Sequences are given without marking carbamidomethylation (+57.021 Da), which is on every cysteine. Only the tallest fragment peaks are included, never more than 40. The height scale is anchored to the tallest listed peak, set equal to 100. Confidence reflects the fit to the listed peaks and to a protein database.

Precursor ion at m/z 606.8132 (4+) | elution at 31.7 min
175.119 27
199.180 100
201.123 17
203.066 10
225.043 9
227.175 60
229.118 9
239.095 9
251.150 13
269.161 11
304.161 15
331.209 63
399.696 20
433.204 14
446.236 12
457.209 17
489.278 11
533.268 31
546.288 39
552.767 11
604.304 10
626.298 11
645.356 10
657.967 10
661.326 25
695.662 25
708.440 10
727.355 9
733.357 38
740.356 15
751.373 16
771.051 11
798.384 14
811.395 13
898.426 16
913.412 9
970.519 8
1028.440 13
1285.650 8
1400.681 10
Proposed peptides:
1) ILILLRPDGNQYDDHQSN(deam)GVR | very high, 99%
Modified residues: deamidation on N18
Molecular formula: C104H166N32O35
Cleavages seen: 12 of 20
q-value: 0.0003
From protein: Extracellular protein (VSAL_II0252, B6EQM9)
Protein positions: 384-404
Protein's organism: Aliivibrio salmonicida
Peak labels:
y1 175.12
a2 199.18
internal SN(deam) 203.07
b2 227.18
y3 331.21
y7^2 399.70
y4 446.24
y8^2 457.21
y5 533.27
y17^3 657.97
y6 661.33
y18^3 695.66
y19^3 733.36
y20^3 771.05
y7 798.38
y8 913.41
y9 1028.44

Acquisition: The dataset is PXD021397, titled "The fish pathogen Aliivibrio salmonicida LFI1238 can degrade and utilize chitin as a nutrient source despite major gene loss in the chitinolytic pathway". The biological material was derived from Aliivibrio salmonicida LFI1238. Conditions of this sample: strain: LFI1238; medium: minimal medium with 1% beta-chitin as sole carbon source; time: mid-exponential phase. Protease used: trypsin. Recorded with HCD fragmentation (instrument: Q Exactive).